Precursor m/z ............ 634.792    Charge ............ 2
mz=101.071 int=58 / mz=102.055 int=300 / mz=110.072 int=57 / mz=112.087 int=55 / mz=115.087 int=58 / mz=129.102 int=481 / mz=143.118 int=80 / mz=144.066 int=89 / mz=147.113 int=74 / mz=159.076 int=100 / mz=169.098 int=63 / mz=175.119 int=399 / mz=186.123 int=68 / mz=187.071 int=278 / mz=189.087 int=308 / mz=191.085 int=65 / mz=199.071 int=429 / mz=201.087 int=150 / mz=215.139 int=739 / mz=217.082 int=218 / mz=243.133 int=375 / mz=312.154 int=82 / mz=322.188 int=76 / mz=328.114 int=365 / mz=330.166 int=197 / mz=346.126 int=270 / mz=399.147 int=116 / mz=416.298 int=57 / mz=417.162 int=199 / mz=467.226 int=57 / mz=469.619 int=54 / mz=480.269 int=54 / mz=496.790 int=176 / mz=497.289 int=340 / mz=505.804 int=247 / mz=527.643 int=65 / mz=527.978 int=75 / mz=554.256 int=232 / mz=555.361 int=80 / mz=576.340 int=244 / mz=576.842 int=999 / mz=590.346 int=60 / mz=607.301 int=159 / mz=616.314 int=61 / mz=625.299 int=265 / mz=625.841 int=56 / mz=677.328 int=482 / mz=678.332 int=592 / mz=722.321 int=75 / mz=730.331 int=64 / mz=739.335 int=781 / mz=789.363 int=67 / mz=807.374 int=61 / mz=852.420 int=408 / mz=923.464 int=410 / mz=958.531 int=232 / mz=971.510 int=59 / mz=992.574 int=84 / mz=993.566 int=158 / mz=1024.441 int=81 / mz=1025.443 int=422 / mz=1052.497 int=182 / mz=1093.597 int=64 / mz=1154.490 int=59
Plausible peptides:
1. DTEALNASYER (confidence 0.99)
Formula: C52H81N15O22
Calculated monoisotopic mass: 1267.5681 Da
Share of listed intensity explained: 38%
Cleavages seen: 8 of 10
Measured neutral mass: 1267.569 Da
Residues whose order the peaks leave open: D1-T2, Y9-E10
Explained peaks:
mz=101.071 int=58 (n/a) / mz=102.055 int=300 (immonium E) / mz=110.072 int=57 (n/a) / mz=112.087 int=55 (immonium R-NH3) / mz=115.087 int=58 (n/a) / mz=129.102 int=481 (n/a) / mz=143.118 int=80 (n/a) / mz=144.066 int=89 (n/a) / mz=147.113 int=74 (n/a) / mz=159.076 int=100 (n/a) / mz=169.098 int=63 (n/a) / mz=175.119 int=399 (y1) / mz=186.123 int=68 (n/a) / mz=187.071 int=278 (n/a) / mz=189.087 int=308 (a2) / mz=191.085 int=65 (n/a) / mz=199.071 int=429 (b2-H2O) / mz=201.087 int=150 (n/a) / mz=215.139 int=739 (n/a) / mz=217.082 int=218 (b2) / mz=243.133 int=375 (n/a) / mz=312.154 int=82 (n/a) / mz=322.188 int=76 (n/a) / mz=328.114 int=365 (b3-H2O) / mz=330.166 int=197 (n/a) / mz=346.126 int=270 (b3) / mz=399.147 int=116 (b4-H2O) / mz=416.298 int=57 (n/a) / mz=417.162 int=199 (b4) / mz=467.226 int=57 (y3) / mz=469.619 int=54 (n/a) / mz=480.269 int=54 (n/a) / mz=496.790 int=176 (n/a) / mz=497.289 int=340 (n/a) / mz=505.804 int=247 (n/a) / mz=527.643 int=65 (n/a) / mz=527.978 int=75 (n/a) / mz=554.256 int=232 (y4) / mz=555.361 int=80 (n/a) / mz=576.340 int=244 (n/a) / mz=576.842 int=999 (n/a) / mz=590.346 int=60 (n/a) / mz=607.301 int=159 (n/a) / mz=616.314 int=61 (n/a) / mz=625.299 int=265 (y5) / mz=625.841 int=56 (n/a) / mz=677.328 int=482 (n/a) / mz=678.332 int=592 (n/a) / mz=722.321 int=75 (y6-NH3) / mz=730.331 int=64 (n/a) / mz=739.335 int=781 (y6) / mz=789.363 int=67 (n/a) / mz=807.374 int=61 (n/a) / mz=852.420 int=408 (y7) / mz=923.464 int=410 (y8) / mz=958.531 int=232 (n/a) / mz=971.510 int=59 (n/a) / mz=992.574 int=84 (n/a) / mz=993.566 int=158 (n/a) / mz=1024.441 int=81 (n/a) / mz=1025.443 int=422 (n/a) / mz=1052.497 int=182 (y9) / mz=1093.597 int=64 (n/a) / mz=1154.490 int=59 (n/a)

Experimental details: Protease used: trypsin. Acquisition instrument: Q Exactive.